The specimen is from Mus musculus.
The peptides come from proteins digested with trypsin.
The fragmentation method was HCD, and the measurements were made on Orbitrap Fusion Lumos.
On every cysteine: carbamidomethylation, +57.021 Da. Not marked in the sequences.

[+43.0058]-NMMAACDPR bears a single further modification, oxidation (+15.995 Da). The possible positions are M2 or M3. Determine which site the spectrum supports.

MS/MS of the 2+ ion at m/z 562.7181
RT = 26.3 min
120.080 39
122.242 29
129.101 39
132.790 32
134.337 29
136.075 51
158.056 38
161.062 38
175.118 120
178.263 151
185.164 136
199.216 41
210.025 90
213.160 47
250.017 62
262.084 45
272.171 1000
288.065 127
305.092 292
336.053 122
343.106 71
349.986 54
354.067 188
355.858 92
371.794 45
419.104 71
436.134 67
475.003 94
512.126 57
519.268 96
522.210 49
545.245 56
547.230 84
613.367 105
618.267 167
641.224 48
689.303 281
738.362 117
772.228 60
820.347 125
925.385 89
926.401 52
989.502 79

Position of the modification: M2. Written out: [+43.0058]-NM[+15.9949]MAACDPR. Take b2 at 305.092 and y7 at 820.347: this evidence fits M2 and not M3.

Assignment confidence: highly likely, 85%
Peaks accounted for: 158.056 [b1], 175.118 [y1], 272.171 [y2], 288.065 [b2-NH3], 305.092 [b2], 419.104 [b3-NH3], 436.134 [b3], 547.230 [y4], 618.267 [y5], 689.303 [y6], 820.347 [y7]